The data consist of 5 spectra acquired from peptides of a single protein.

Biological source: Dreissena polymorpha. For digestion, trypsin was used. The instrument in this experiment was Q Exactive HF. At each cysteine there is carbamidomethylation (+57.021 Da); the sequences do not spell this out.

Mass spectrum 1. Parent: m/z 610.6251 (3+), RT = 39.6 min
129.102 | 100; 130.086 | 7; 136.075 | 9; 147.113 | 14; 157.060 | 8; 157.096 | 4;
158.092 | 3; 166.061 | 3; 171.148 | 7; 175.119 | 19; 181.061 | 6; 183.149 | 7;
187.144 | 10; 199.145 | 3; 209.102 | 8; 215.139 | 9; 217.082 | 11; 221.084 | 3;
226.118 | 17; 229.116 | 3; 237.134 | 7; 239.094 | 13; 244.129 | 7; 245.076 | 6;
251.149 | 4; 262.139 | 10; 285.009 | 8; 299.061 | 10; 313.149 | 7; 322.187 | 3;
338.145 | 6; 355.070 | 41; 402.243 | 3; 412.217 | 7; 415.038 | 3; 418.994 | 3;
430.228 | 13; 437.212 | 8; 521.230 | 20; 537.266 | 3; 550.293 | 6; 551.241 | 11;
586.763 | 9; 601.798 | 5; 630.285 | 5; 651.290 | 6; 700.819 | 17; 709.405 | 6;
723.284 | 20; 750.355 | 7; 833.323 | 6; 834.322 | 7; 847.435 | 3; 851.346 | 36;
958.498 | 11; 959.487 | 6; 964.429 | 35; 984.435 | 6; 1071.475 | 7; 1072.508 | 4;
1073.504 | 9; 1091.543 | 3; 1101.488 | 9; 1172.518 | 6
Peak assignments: 158.09 y1-NH3, 175.12 y1, 313.15 b3-H2O, 322.19 int AHL, 338.15 int EAH, 412.22 b4-H2O, 430.23 b4, 437.21 int VEAH, 521.23 y3, 551.24 y8^2+, 586.76 y9^2+, 651.29 y10^2+, 700.82 y11^2+, 723.28 y5, 750.36 y12^2+, 833.32 y6-H2O, 834.32 y6-NH3, 851.35 y6, 964.43 y7, 1101.49 y8, 1172.52 y9
Candidate: SDKVVEAHLQSDWCR, very strong

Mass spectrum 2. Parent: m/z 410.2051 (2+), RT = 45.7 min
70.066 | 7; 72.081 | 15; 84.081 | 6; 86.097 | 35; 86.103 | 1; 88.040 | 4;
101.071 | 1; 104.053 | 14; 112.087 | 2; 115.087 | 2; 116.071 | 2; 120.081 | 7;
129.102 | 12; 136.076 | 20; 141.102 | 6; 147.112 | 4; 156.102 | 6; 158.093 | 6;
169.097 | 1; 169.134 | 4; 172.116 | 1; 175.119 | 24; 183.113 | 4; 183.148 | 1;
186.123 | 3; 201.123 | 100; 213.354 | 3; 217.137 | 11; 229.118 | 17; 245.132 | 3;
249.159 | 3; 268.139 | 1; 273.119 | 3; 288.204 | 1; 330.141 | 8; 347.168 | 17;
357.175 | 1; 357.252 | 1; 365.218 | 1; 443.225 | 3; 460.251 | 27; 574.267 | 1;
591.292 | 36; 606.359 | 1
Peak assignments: 86.10 immonium L/I, 88.04 a1, 104.05 immonium M, 112.09 immonium R-NH3, 158.09 y1-NH3, 175.12 y1, 201.12 a2, 217.14 int IM-CO, 229.12 b2, 245.13 int IM, 273.12 y2-NH3, 330.14 y3-NH3, 347.17 y3, 443.23 y4-NH3, 460.25 y4, 574.27 y5-NH3, 591.29 y5
Candidate: DIMLGDR, very strong

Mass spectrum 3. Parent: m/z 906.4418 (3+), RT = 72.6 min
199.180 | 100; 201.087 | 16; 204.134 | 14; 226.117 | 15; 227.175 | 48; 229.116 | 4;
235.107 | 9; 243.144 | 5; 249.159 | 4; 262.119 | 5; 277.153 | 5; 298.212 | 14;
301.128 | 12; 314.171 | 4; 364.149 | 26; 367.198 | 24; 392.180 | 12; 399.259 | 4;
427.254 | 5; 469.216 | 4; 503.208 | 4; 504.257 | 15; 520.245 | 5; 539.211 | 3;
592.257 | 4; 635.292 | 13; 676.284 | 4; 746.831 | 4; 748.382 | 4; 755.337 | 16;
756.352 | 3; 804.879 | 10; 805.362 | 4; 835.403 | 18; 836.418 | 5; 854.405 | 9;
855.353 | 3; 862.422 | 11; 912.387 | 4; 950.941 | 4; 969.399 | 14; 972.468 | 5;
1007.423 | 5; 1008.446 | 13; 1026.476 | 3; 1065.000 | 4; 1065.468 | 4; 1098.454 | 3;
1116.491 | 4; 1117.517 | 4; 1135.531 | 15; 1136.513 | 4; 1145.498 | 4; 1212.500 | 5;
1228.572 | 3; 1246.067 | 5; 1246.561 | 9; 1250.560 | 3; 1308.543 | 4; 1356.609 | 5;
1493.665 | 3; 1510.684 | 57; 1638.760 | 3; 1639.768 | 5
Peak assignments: 199.18 a2, 201.09 int AE, 204.13 y2, 227.18 b2, 229.12 int LD, 243.14 int NK, 249.16 int YL-CO, 262.12 int FN, 277.15 int YL, 298.21 b3, 301.13 int YH, 314.17 int IAE, 364.15 int AEY, 367.20 y3, 392.18 int YLD, 399.26 a4, 427.25 b4, 504.26 y4, 539.21 int PYDY, 635.29 y5, 746.83 y12-H2O^2+, 748.38 y6, 835.40 y7, 972.47 y8, 1117.52 y9-H2O, 1135.53 y9, 1246.07 y20^2+, 1246.56 y20^2+ M+1, 1250.56 y10, 1493.67 y12-NH3, 1510.68 y12, 1638.76 y13, 1639.77 y13 M+1
Candidate: LIAEYLDFNKPYDYHSIMHYGK, very strong

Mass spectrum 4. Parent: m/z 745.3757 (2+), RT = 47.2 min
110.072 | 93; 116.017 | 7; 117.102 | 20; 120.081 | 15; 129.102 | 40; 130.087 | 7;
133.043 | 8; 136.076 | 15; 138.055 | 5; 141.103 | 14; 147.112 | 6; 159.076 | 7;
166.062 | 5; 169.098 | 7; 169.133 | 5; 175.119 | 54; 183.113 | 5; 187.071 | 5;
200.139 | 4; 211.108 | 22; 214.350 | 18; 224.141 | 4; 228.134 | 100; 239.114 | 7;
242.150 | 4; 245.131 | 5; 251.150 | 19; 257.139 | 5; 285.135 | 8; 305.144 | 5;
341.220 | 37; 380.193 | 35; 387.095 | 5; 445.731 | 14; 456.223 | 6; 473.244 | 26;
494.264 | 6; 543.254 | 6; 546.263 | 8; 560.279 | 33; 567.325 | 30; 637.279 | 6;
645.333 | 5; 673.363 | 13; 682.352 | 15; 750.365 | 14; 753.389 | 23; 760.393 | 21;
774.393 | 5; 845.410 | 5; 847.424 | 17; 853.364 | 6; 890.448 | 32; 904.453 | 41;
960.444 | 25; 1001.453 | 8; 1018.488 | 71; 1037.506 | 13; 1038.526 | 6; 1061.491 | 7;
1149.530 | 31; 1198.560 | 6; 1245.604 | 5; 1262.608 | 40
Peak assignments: 175.12 y1, 200.14 a2, 211.11 b2-NH3, 228.13 b2, 242.15 int QL, 245.13 int LM, 341.22 b3, 456.22 y4-NH3, 473.24 y4, 543.25 y5-NH3, 560.28 y5, 673.36 y6, 760.39 y7, 847.42 y8, 904.45 y9, 1001.45 y10-NH3, 1018.49 y10, 1149.53 y11, 1262.61 y12
Candidate: VQLMNGSSISPNSR, very strong

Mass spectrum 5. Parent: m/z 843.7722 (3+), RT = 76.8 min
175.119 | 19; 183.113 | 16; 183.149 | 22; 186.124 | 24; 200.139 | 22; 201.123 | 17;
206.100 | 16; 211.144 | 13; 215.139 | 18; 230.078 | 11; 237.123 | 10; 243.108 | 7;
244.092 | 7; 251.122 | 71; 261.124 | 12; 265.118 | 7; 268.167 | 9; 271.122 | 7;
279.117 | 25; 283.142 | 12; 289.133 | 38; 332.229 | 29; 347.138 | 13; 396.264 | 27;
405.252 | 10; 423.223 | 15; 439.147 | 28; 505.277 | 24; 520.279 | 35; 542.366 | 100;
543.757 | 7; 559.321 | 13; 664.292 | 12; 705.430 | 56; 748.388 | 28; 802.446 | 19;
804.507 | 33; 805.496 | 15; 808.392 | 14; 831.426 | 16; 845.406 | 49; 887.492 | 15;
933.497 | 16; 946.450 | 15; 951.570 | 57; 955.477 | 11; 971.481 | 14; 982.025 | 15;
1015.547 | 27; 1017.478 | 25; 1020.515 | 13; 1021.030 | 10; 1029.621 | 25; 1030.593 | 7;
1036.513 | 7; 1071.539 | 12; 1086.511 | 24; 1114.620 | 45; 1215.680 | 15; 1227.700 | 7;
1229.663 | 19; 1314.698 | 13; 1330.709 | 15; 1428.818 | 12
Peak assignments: 183.15 int PI-CO, 186.12 int GK, 211.14 int PI, 237.12 int TY-CO, 251.12 a2, 261.12 int YP, 265.12 int TY, 268.17 int PIG, 279.12 b2, 289.13 int CK, 332.23 y3, 405.25 int PPPI, 423.22 int PPID, 439.15 b3, 520.28 int PPPID, 542.37 y5, 543.76 b9^2+, 664.29 b5, 705.43 y6, 804.51 y7, 933.50 y16^2+, 951.57 y8, 971.48 b8, 982.03 y17^2+, 1086.51 b9, 1114.62 y9, 1215.68 y10, 1330.71 y11
Candidate: MFCKPPPIDLDTYFVYPIGKK, very strong

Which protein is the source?
Metalloendopeptidase (DPMN_149958, A0A9D4FCS7).